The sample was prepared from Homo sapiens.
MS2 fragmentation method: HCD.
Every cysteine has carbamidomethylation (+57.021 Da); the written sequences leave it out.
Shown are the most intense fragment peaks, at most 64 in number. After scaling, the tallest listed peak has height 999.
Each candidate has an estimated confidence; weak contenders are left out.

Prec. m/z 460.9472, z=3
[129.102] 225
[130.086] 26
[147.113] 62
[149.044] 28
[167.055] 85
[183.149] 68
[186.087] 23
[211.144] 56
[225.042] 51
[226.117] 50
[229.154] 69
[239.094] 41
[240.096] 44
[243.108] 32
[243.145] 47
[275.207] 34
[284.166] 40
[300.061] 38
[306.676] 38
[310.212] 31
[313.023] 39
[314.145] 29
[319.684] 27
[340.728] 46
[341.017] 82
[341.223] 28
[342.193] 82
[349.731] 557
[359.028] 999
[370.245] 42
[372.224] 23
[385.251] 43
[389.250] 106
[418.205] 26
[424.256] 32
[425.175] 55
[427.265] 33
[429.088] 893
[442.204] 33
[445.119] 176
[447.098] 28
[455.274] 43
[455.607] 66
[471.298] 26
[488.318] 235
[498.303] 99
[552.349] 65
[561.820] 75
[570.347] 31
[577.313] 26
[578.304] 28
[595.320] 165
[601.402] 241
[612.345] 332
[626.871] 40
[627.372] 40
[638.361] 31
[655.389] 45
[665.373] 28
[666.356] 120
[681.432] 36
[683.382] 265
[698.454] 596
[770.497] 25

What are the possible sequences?
KIQGANAPLVNKK
Posterior probability: 99%

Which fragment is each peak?
129.10 -> y1-H2O, 130.09 -> y1-NH3, 147.11 -> y1, 183.15 -> internal PL-CO, 186.09 -> internal QG, 211.14 -> internal PL, 243.11 -> internal GAN, 243.15 -> internal NK, 275.21 -> y2, 306.68 -> b6(2+), 310.21 -> internal PLV, 314.15 -> internal GANA, 342.19 -> b7(2+), 349.73 -> y6(2+), 370.25 -> b3, 372.22 -> y3-NH3, 385.25 -> y7(2+), 389.25 -> y3, 424.26 -> internal PLVN, 427.27 -> b4, 455.27 -> precursor-NH3(3+), 455.61 -> precursor-NH3(3+) 13C, 488.32 -> y4, 498.30 -> b5, 552.35 -> internal PLVNK, 561.82 -> y11-NH3(2+), 595.32 -> b6-NH3, 601.40 -> y5, 612.35 -> b6, 626.87 -> y12(2+), 627.37 -> y12(2+) 13C, 655.39 -> a7, 665.37 -> b7-H2O, 666.36 -> b7-NH3, 681.43 -> y6-NH3, 683.38 -> b7, 698.45 -> y6

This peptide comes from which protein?
Thioredoxin domain-containing protein 3 (NME8, Q8N427), residues 97 to 109.

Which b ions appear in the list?
b3, b4, b5, b6 and b7.

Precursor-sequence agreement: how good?
The theoretical value, m/z 460.9489, yields a relative error of -3.7 ppm.